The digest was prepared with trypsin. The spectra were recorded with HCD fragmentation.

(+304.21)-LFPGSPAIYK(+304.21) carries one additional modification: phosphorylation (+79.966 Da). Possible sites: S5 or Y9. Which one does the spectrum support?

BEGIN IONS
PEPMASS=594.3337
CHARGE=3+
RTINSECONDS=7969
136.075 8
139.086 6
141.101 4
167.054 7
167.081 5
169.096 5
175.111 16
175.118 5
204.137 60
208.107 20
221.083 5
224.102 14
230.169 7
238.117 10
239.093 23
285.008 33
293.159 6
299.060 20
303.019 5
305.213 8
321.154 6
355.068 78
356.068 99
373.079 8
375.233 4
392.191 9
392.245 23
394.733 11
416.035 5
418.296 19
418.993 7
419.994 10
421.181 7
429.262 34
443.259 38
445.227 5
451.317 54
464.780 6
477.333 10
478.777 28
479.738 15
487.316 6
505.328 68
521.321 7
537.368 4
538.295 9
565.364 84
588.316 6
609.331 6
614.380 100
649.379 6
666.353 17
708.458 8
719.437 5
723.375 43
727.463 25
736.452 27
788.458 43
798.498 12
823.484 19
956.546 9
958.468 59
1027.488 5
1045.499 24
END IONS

When tested against y2 at 614.380, y3 at 727.463 and y4 at 798.498, the placement at S5 holds and the placement at Y9 does not. Answer: S5 ((+304.21)-LFPGS(+79.97)PAIYK(+304.21)).

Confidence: 99%
Labelled peaks: 614.380 (y2), 565.364 (b2), 451.317 (y1), 788.458 (b5-H3PO4), 727.463 (y3), 418.296 (b1), 798.498 (y4), 956.546 (b7-H3PO4), 136.075 (immonium Y), 305.213 (cleaved tag), 719.437 (b4), 537.368 (a2)